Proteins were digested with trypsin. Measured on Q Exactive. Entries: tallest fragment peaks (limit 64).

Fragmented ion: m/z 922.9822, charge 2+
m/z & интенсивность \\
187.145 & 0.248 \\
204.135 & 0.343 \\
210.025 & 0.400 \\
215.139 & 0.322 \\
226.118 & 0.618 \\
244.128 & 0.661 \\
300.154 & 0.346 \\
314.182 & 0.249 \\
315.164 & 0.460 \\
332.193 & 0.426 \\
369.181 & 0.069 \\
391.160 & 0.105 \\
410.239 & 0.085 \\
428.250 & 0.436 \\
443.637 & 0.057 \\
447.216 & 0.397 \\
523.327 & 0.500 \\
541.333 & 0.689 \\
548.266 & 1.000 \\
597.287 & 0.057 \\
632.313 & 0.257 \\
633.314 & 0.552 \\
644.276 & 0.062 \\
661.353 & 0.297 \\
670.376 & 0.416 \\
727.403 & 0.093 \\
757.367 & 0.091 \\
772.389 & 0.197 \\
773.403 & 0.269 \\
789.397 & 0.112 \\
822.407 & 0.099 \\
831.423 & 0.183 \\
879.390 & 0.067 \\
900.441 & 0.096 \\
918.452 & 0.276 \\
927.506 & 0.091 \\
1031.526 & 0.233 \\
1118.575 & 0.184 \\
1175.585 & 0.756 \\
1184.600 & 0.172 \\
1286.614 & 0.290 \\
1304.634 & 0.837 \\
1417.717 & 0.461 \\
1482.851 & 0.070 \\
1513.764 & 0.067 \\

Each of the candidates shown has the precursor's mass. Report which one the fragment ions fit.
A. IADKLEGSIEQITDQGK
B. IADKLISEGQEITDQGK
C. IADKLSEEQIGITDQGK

Result: A, IADKLEGSIEQITDQGK.

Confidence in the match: 0.99
Matched peaks: 204.14: y(2) | 332.19: y(3) | 447.22: y(4) | 548.27: y(5) | 661.35: y(6) | 789.40: y(7) | 918.45: y(8) | 1031.53: y(9) | 1118.58: y(10) | 1175.59: y(11) | 1304.63: y(12) | 1417.72: y(13) | 773.40: y(14)(2+) | 300.15: b(3) | 428.25: b(4) | 541.33: b(5) | 670.38: b(6) | 727.40: b(7) | 927.51: b(9) | 1184.60: b(11) | 1513.76: b(14) | 314.18: y(3)-H2O | 315.16: y(3)-NH3 | 772.39: y(7)-NH3 | 900.44: y(8)-H2O | 1286.61: y(12)-H2O | 822.41: y(15)-NH3(2+) | 410.24: b(4)-H2O | 523.33: b(5)-H2O | 187.15: int IT-CO | 215.14: int IT | 244.13: int DK